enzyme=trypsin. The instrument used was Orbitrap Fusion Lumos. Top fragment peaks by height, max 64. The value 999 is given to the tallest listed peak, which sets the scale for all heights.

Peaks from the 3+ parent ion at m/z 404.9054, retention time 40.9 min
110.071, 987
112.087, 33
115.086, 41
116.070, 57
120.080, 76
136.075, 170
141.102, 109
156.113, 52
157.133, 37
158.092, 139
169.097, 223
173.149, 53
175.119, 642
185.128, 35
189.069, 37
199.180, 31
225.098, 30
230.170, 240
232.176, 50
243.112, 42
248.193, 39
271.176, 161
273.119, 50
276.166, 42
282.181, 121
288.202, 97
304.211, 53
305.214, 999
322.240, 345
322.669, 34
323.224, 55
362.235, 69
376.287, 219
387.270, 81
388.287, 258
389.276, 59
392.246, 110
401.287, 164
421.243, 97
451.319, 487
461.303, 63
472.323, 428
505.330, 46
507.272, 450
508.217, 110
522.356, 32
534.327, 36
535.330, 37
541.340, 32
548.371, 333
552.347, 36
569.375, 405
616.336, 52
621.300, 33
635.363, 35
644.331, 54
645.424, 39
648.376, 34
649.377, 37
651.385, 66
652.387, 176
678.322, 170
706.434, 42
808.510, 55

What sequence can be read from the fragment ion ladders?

With m/z 404.9054 and charge 3+, the precursor has a neutral mass of 1211.694 Da.

The y series goes from the C-terminus, and its starting value is water plus a proton (19.018):
y1 175.119: +156.101 = R
y2 288.202: +113.083 = L/I
y3 401.287: +113.085 = L/I
y4 472.323: +71.036 = A
y5 569.375: +97.052 = P
y6 706.434: +137.059 = H
Final y -> MH+: 506.27 = a mass that would fit A + M, or D + S, after taking off the terminal +304.21

b-ion ladder, read starting at the N-terminus, from a single proton (1.007):
b1 392.246: +391.239 = S with the terminal +304.21
b2 507.272: +115.026 = D
b3 644.331: +137.059 = H

Peptide match [+304.2071]-SDHPAILR; calc. mass 1211.695 Da. The masses do not tell L from I, so that choice is not read from the ladders.

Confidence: 0.99
Annotation:
y1+: 175.12
y2+: 288.20
y3+: 401.29
y4+: 472.32
y5+: 569.38
y6+: 706.43
b1+: 392.25
b2+: 507.27
b3+: 644.33
b3++: 322.67
y1-NH3+: 158.09
y2-NH3+: 271.18
y5-NH3+: 552.35
a3+: 616.34
int PA-CO: 141.10
int AI-CO: 157.13
int PA: 169.10
int AI: 185.13
int PAI: 282.18
immonium H: 110.07
immonium R-NH3: 112.09
whole tag: 305.21